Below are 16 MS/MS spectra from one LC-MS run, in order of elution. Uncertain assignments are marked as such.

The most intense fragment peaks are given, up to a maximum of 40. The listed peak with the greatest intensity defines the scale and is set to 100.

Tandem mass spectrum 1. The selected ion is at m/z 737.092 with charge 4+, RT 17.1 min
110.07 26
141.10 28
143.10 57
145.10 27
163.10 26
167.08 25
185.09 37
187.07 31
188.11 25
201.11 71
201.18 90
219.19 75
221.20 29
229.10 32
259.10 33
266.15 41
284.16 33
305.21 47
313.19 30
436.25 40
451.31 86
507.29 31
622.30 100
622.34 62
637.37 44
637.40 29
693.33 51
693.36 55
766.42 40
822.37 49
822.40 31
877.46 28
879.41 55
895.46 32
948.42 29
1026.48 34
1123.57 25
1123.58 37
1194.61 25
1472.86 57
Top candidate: [+304.2054]-MADAEGSSN[+0.9840]GGGEPSVAPMEEGEK[+304.2054]
Reliability: fairly confident
PTMs: an iTRAQ 8-plex tag on the N-terminus, deamidation on N9 and an iTRAQ 8-plex tag on K24; Monoisotopic mass: 2944.3528 Da; Order not shown by the fragments: D3-A4, S7-V16, P18-M19, G22-E23
Fragment annotation: internal-PSV-H2O 266.15; internal-PSV 284.16; whole tag 305.21; b1 436.25; y1 451.31; b2 507.29; y3 637.37; b4 693.36; y4 766.42; b5 822.40; y5-H2O 877.46; b6 879.41; y5 895.46; b7-H2O 948.42; y7 1123.57; y8 1194.61

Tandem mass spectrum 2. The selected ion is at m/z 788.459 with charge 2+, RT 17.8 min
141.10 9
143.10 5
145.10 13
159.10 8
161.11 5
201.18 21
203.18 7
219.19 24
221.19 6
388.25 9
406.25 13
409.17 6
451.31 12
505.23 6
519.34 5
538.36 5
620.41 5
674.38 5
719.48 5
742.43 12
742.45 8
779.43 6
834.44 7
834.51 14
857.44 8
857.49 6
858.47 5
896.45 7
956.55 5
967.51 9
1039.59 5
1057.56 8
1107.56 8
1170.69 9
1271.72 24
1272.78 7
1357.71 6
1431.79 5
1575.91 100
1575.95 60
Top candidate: [+304.2054]-TLTVN[+0.9840]GFSK[+304.2054]
Reliability: leaning
Fragment annotation: b1 406.25; y1 451.31; b2 519.34; y2 538.36; y4 742.45; y6 956.55; y7-H2O 1039.59; y7 1057.56; y8 1170.69; prec 1575.91

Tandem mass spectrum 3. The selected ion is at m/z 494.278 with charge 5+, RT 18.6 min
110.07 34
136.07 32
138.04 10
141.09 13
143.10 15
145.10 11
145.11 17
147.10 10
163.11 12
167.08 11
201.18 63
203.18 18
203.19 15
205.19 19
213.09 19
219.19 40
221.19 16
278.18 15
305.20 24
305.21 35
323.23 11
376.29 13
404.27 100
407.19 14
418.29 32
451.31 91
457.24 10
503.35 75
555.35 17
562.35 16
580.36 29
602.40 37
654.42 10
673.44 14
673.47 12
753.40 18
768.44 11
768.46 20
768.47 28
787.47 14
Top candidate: [+304.2054]-IHVNPPETVN[+0.9840]PDPSTLK[+304.2054]
Reliability: doubtful
Other contenders: [+304.2054]-IHVNPPETVNPDPSTLK[+304.2054] picked at isotope +1 - doubtful
Either deamidation, or the instrument picked a heavier isotope.
Fragment annotation (top candidate): Imm-H 110.07; b2++ 278.18; whole tag 305.21; b1 418.29; y1 451.31; b2 555.35; b3 654.42; y11++ 753.40; b4 768.47

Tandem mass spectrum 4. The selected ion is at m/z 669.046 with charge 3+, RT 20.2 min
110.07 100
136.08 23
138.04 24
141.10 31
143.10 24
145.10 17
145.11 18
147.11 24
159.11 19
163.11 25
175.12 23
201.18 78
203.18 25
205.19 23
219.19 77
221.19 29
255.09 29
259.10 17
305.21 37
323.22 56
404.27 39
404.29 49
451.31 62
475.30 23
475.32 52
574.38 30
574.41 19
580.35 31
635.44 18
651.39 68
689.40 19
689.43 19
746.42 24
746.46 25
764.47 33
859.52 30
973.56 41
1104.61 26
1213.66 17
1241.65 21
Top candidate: [+304.2054]-VAVN[+0.9840]GINMHIAEK[+304.2054]
Reliability: confident
PTMs: an iTRAQ 8-plex tag on the N-terminus, deamidation on N4 and an iTRAQ 8-plex tag on K13; Monoisotopic mass: 2004.1288 Da; Order not shown by the fragments: none
Fragment annotation: Imm-H 110.07; whole tag 305.21; b1 404.29; y1 451.31; b2 475.32; b3 574.38; y2 580.35; y3 651.39; b4 689.40; b5 746.42; y4-H2O 746.46; y4 764.47; b6 859.52; b7 973.56; b8 1104.61; a9 1213.66; b9 1241.65

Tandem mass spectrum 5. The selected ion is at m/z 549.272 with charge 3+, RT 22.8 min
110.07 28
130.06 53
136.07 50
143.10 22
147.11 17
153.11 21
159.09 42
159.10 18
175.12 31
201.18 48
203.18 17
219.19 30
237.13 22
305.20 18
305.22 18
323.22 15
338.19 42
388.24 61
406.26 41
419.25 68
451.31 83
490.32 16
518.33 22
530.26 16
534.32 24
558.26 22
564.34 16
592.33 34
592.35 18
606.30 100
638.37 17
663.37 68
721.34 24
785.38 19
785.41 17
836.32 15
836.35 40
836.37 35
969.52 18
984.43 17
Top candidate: [+304.2054]-TWAFNDGPNYR picked at isotope +1
Reliability: leaning
Other contenders: [+304.2054]-TWAFN[+0.9840]DGPNYR - doubtful
Either deamidation, or the instrument picked a heavier isotope.
Fragment annotation (top candidate): Imm-Y 136.07; Imm-W 159.09; y1 175.12; y2 338.19; b1 406.26; a2 564.34; b2 592.33; y5 606.30; b3 663.37; y6 721.34

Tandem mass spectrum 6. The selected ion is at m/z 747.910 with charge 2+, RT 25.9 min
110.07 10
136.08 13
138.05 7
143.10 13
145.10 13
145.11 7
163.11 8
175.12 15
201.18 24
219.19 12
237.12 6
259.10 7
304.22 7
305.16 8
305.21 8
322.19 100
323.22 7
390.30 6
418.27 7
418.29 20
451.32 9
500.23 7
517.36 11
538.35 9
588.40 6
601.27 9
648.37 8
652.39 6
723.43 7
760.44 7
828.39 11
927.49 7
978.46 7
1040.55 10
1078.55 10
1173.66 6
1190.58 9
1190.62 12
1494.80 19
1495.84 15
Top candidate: [+304.2054]-LVAEAAQAN[+0.9840]FR
Reliability: confident
PTMs: an iTRAQ 8-plex tag on the N-terminus and deamidation on N9; Monoisotopic mass: 1493.8145 Da; Species: Arachis hypogaea; Order not shown by the fragments: E4-N9
Fragment annotation: y1 175.12; y2-NH3 305.16; y2 322.19; a1 390.30; b1 418.29; b2 517.36; b3 588.40; y9 978.46; b9 1173.66

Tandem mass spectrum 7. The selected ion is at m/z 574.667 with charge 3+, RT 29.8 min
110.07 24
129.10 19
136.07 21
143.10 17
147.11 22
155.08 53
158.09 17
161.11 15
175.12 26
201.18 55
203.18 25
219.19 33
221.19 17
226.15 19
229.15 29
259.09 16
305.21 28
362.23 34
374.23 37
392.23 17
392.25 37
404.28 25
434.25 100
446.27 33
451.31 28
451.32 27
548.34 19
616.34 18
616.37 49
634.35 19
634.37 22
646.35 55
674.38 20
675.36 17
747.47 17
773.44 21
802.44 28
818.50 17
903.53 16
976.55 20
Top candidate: [+304.2054]-EISLATGVAEGTIR picked at isotope +1
Reliability: confident
PTMs: an iTRAQ 8-plex tag on the N-terminus; Monoisotopic mass: 1719.9674 Da; Order not shown by the fragments: I2-S3, L4-A5, A9-E10, G11-I13
Fragment annotation: y1-NH3 158.09; y1 175.12; b1 434.25; y4 446.27; b3-H2O 616.37; b3 634.37; y6 646.35; y8 802.44; b5 818.50; b7 976.55

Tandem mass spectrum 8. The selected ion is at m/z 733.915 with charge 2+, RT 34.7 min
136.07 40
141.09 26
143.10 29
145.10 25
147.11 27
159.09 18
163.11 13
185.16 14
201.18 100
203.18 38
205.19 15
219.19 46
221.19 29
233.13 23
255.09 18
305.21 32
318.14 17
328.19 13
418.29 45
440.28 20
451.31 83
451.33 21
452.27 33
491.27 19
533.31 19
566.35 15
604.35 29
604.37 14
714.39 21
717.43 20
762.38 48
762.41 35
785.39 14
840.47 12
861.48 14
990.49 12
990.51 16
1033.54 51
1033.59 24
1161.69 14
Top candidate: IVDWLAGNFK[+304.2054]
Reliability: tentative
Fragment annotation: Imm-W 159.09; a2 185.16; b3 328.19; y1 451.31; y5 840.47

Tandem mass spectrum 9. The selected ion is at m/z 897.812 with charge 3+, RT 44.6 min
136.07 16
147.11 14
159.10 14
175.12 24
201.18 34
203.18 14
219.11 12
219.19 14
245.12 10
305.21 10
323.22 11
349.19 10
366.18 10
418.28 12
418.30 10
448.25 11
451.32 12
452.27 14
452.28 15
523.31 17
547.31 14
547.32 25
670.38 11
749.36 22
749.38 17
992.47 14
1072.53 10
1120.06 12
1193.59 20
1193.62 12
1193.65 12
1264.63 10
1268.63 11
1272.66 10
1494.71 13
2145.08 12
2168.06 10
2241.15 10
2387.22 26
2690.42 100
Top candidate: [+304.2054]-FAFLSLGRPEYLQDSDVVSSR picked at isotope +1
Reliability: confident
PTMs: an iTRAQ 8-plex tag on the N-terminus; Monoisotopic mass: 2689.4018 Da; Order not shown by the fragments: L4-R8, P9-E10, Y11-L12, Q13-D14, S15-D16
Fragment annotation: Imm-Y 136.07; y1 175.12; y2-NH3 245.12; y3 349.19; y7-H2O++ 366.18; y4 448.25; b1 452.28; y5 547.32; b3 670.38; y7 749.38; y9 992.47; b16++ 1072.53; y20++ 1120.06; y11 1268.63; y13 1494.71; y19 2168.06; prec 2690.42

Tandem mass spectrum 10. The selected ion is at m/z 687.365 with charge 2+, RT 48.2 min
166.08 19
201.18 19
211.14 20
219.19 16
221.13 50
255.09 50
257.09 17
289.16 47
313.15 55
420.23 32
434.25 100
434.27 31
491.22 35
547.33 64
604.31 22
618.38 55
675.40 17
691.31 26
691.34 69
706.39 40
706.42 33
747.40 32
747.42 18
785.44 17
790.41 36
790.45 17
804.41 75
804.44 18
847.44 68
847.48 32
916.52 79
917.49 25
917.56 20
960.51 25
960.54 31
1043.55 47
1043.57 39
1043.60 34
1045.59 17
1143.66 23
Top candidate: [+304.2054]-EIAGDGLTFF
Reliability: confident
PTMs: an iTRAQ 8-plex tag on the N-terminus; Monoisotopic mass: 1372.7181 Da; Species: Arachis hypogaea; Order not shown by the fragments: I2-A3, D5-G6
Fragment annotation: y1 166.08; y2 313.15; b1 434.25; b3 618.38; b4 675.40; b6 847.44; b7 960.54; b8-H2O 1043.57

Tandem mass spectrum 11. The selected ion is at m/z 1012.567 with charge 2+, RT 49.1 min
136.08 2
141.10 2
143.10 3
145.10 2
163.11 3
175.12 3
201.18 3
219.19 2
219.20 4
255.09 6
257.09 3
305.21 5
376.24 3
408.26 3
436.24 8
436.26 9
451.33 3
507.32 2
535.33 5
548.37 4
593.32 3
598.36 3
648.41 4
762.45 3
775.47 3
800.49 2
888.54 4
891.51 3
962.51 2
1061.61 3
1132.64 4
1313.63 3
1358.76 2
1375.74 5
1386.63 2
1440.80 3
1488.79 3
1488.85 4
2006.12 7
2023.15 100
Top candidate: [+304.2054]-MVLNEANFTNAILLR picked at isotope +1
Reliability: confident
PTMs: an iTRAQ 8-plex tag on the N-terminus; Monoisotopic mass: 2022.1239 Da; Species: Arachis hypogaea; Order not shown by the fragments: N7-F8, T9-L14
Fragment annotation: y1 175.12; a1 408.26; b1 436.26; a2 507.32; b2 535.33; b3 648.41; b4 762.45; y7 800.49; b5 891.51; b6 962.51; y9 1061.61; y10 1132.64; y12 1375.74; y13 1488.79

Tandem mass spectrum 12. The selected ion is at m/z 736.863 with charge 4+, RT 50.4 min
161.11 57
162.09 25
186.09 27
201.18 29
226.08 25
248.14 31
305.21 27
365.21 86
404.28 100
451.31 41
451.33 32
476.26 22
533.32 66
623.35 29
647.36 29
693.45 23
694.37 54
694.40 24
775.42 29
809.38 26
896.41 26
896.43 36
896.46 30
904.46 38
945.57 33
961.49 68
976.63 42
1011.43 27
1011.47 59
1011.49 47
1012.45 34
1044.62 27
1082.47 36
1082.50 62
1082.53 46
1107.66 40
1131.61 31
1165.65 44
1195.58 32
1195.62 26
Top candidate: [+304.2054]-VENQEGVANFDEILAN[+0.9840]SDAFMVAR
Reliability: confident
PTMs: an iTRAQ 8-plex tag on the N-terminus and deamidation on N16; Monoisotopic mass: 2943.4227 Da; Species: Arachis hypogaea; Order not shown by the fragments: V7-A8, N9-I13, S17-D18, A19-F20, M21-R24
Fragment annotation: whole tag 305.21; b1 404.28; y4 476.26; b2 533.32; b3 647.36; y6 694.37; b4 775.42; y8 896.43; b5 904.46; b6 961.49; y9 1011.47; y10 1082.50; b8 1131.61; y11 1195.58

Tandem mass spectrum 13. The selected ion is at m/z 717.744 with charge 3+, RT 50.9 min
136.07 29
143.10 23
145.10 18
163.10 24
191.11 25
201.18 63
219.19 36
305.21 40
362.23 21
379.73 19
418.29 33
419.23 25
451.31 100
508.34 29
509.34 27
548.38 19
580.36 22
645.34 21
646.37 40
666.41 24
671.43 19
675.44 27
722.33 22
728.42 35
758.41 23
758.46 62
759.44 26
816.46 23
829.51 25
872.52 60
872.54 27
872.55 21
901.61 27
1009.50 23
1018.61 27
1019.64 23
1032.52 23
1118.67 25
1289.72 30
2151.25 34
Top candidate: [+304.2054]-GPWLLFVSESGYGK[+304.2054] picked at isotope +3
Reliability: leaning
Fragment annotation: Imm-Y 136.07; whole tag 305.21; y1 451.31; y2 508.34; y4 728.42; b4 758.46; b6 1018.61

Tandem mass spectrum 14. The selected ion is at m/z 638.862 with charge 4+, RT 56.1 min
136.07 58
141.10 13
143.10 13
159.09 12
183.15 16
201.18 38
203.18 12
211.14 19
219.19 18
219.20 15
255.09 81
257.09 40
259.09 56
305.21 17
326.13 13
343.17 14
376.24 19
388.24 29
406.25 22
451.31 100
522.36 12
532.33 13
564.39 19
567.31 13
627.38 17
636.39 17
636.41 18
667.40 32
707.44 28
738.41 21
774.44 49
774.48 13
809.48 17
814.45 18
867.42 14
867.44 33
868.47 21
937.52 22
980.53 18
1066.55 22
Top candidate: [+304.2054]-TFGQEIYSPLLLAFSEK[+304.2054] picked at isotope +1
Reliability: fairly confident
PTMs: an iTRAQ 8-plex tag on the N-terminus and an iTRAQ 8-plex tag on K17; Monoisotopic mass: 2550.4195 Da; Order not shown by the fragments: T1-Q4, Y7-A13, S15-E16
Fragment annotation: Imm-Y 136.07; whole tag 305.21; y1 451.31; y3 667.40; b4 738.41; y4 814.45; b5 867.44; y5-NH3 868.47; b6 980.53

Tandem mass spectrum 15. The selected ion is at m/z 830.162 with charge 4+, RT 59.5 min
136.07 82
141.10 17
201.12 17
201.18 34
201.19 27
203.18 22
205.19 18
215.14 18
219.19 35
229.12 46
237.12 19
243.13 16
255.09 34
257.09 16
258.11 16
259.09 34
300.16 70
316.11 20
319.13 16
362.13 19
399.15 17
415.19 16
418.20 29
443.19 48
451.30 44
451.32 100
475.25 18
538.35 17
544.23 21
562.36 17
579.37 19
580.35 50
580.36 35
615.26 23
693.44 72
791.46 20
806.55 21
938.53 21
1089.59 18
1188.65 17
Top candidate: IDAIDEATYTYDYTISGGTGFQEILEK[+304.2054]
Reliability: tentative
Fragment annotation: Imm-Y 136.07; a2 201.12; b2 229.12; b3 300.16; internal-DEA 316.11; y1 451.32; y2-H2O 562.36; y2 580.36; y3 693.44

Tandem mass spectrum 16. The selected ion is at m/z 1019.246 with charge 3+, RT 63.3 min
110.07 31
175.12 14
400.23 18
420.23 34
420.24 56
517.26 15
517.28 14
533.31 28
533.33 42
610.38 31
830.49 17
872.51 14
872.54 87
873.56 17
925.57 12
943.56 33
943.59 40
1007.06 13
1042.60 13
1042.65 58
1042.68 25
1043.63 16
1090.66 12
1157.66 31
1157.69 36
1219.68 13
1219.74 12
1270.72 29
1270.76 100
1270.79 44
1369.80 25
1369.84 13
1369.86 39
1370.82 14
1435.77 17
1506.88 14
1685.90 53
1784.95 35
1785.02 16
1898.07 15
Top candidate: [+304.2054]-DLPVTIFESELHVIDGIPQLIFVR picked at isotope +1
Reliability: confident
PTMs: an iTRAQ 8-plex tag on the N-terminus; Monoisotopic mass: 3053.7108 Da; Species: Arachis hypogaea; Order not shown by the fragments: P3-T5, S9-E10, G16-I17, P18-V23
Fragment annotation: Imm-H 110.07; y1 175.12; b1 420.24; b2 533.33; b5 830.49; y7 872.54; b6-H2O 925.57; b6 943.59; b15++ 1007.06; y9 1042.65; b7 1090.66; y10 1157.66; b8 1219.68; y11 1270.76; y12 1369.84; b10 1435.77; y13 1506.88; b12 1685.90; b13 1784.95; b14 1898.07

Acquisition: Taxonomy: Arachis hypogaea. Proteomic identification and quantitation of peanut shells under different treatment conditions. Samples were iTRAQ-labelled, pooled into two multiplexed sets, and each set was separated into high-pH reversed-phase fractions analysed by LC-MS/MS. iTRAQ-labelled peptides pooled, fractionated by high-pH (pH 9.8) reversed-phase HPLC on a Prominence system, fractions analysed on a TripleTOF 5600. The sample: run type: fraction series; material: shell; extract: high-pH reversed-phase peptide fraction; itraq channels: mixed treatment conditions. Proteins were proteolysed with trypsin. For these measurements the instrument was TripleTOF 5600.